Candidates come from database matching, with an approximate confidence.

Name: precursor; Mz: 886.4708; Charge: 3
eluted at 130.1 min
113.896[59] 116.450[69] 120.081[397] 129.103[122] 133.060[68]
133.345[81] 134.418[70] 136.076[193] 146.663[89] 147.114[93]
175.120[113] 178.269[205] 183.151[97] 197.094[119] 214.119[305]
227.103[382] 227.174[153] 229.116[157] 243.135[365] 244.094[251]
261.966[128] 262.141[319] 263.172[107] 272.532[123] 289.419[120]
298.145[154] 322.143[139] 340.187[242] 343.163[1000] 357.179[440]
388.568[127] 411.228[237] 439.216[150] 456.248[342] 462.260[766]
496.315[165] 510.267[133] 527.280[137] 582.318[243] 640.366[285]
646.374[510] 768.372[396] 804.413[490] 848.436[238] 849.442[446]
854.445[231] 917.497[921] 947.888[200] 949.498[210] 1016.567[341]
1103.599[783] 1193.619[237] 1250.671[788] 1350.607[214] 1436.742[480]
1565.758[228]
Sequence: VNEIIAPEIIEGEFSVLDQVSIDK
Chance of being right: 99%
Chemical formula: C119H193N27O41 | Theoretical neutral mass: 2656.3847 Da | Explained intensity: 68% | Bond coverage: 13 of 23 | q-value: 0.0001 | Observed mass: 2656.391 Da | Order not fixed by the main ion series: V1-N2, I5-A6, P7-E11, G12-E13, D18-V20, S21-I22
Peak annotations: 120.081 Imm-F, 129.103 y1-H2O, 147.114 y1, 197.094 b2-NH3, 214.119 b2, 227.103 internal PE, 227.174 internal II, 243.135 internal EI, 244.094 internal NE, 262.141 y2, 340.187 internal PEI, 343.163 b3, 357.179 internal NEI, 411.228 internal IAPE, 439.216 b4-NH3, 456.248 b4, 462.260 y4, 582.318 internal PEIIE, 640.366 b6, 804.413 y7, 849.442 b8-NH3, 917.497 y8, 1016.567 y9, 1103.599 y10, 1250.671 y11, 1436.742 y13

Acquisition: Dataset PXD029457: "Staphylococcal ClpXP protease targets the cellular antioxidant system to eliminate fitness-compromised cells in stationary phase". The biological material was derived from Staphylococcus aureus. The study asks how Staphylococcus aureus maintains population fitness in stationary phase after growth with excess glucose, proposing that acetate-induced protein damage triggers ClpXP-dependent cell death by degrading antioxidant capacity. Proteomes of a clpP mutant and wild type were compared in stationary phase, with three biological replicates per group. Digestion of the proteins employed trypsin. The mass spectrometer was Orbitrap Fusion Lumos.